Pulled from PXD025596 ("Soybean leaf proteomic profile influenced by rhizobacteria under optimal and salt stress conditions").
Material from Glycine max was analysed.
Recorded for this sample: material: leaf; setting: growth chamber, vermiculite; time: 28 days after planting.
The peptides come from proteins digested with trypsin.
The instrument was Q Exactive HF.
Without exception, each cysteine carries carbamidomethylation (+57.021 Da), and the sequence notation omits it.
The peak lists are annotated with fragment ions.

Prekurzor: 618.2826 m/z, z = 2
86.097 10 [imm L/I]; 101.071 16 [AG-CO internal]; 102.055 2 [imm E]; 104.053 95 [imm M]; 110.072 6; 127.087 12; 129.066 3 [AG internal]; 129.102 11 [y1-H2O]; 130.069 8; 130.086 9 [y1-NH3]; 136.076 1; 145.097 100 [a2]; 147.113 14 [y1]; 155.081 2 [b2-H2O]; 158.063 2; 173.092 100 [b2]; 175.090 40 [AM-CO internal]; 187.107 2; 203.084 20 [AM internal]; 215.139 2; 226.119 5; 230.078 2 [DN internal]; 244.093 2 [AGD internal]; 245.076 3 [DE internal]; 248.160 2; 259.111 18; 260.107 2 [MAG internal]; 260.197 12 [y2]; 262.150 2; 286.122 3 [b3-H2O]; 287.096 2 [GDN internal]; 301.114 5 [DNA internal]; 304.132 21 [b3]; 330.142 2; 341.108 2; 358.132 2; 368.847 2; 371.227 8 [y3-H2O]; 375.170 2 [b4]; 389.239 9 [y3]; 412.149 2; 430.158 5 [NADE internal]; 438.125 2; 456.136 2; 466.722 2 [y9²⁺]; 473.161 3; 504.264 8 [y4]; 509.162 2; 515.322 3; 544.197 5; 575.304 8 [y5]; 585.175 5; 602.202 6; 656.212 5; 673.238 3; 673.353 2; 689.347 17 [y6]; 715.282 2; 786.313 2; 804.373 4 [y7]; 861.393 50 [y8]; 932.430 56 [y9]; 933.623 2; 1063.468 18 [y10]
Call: TAMAGDNADEIK
Match probability: 0.99
Chemical formula: C49H82N14O21S | Monoisotopic mass: 1234.5500 Da | Explained intensity: 86% | Cleavages seen: 10 of 11 | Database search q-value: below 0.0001 | Precursor neutral mass: 1234.551 Da